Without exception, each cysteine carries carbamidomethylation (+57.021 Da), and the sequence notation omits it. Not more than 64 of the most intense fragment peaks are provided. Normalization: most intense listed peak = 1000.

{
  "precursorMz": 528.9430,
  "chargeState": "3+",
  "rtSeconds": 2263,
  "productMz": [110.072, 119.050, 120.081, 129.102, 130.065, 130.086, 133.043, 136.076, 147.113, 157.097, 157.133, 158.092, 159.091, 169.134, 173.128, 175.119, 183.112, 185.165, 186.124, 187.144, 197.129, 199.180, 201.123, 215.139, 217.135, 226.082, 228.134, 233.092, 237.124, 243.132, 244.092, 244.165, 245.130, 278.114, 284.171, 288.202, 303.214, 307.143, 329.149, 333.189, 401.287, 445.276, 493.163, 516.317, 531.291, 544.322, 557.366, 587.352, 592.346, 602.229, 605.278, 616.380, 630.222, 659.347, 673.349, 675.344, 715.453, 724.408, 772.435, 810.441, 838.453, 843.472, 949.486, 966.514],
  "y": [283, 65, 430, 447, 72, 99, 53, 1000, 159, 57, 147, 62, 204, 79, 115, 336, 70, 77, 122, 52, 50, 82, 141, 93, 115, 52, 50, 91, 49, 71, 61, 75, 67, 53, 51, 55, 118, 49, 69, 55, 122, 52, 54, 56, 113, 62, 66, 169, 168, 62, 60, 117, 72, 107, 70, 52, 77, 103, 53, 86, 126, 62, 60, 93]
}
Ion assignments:
y1: 175.119
y2: 288.202
y3: 401.287
y4: 516.317
y5: 587.352
y6: 724.408
y7: 838.453
y8: 966.514
b2: 278.114
y1-NH3: 158.092
y8-NH3: 949.486
Imm-H: 110.072
Imm-Y: 136.076
Peptide: YNELVQNHADLLR
ID confidence: high
Modified residues: none | Precursor mass error: +1.0 ppm | Cleavages seen: 9 of 12 | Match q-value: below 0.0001 | Neutral mass: 1583.807 Da | Stretches of unproven order: Y1-N2, E3-V5

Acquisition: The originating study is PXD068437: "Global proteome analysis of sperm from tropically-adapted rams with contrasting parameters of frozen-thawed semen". Organism(s): Ovis aries. The sample: strain: hair sheep. The enzyme used for digestion was trypsin. MS used: Q Exactive Plus.